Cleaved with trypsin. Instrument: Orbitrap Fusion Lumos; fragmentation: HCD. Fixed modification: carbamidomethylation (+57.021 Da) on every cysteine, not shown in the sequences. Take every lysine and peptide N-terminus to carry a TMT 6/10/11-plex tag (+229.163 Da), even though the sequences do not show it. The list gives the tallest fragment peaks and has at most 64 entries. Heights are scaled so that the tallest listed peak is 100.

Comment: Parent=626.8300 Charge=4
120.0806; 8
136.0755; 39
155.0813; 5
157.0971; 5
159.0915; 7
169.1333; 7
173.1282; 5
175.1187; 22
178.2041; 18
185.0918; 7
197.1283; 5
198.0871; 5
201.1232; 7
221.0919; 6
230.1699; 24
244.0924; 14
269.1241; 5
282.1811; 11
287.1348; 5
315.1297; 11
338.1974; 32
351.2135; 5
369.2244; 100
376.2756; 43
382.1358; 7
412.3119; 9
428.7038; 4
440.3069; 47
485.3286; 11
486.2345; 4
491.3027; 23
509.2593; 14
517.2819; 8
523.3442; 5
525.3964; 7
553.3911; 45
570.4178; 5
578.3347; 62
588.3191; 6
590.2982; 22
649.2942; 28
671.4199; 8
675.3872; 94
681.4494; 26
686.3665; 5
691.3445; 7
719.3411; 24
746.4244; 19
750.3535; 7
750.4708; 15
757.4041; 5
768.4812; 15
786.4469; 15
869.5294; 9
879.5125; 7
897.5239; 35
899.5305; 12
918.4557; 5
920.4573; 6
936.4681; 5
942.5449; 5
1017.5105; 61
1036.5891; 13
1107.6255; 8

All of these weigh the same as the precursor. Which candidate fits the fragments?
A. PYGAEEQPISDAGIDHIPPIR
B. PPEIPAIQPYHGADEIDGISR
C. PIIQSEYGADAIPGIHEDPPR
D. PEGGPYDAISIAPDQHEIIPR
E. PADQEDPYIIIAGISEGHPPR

C, i.e. PIIQSEYGADAIPGIHEDPPR.

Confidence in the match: 0.99
Annotated peaks:
| m/z | ion |
|---|---|
| 175.12 | y1 |
| 369.22 | y3 |
| 750.35 | y6 |
| 920.46 | y8 |
| 1017.51 | y9 |
| 509.26 | y9++ |
| 440.31 | b2 |
| 553.39 | b3 |
| 681.45 | b4 |
| 768.48 | b5 |
| 897.52 | b6 |
| 351.21 | y3-H2O |
| 750.47 | b5-H2O |
| 879.51 | b6-H2O |
| 412.31 | a2 |
| 525.40 | a3 |
| 869.53 | a6 |
| 155.08 | int. PG |
| 221.09 | int. YG |
| 244.09 | int. GAD |
| 282.18 | int. AIP |
| 315.13 | int. GADA |
| 382.14 | int. HED |
| 649.29 | int. PGIHED |
| 136.08 | immonium Y |
| 230.17 | whole tag |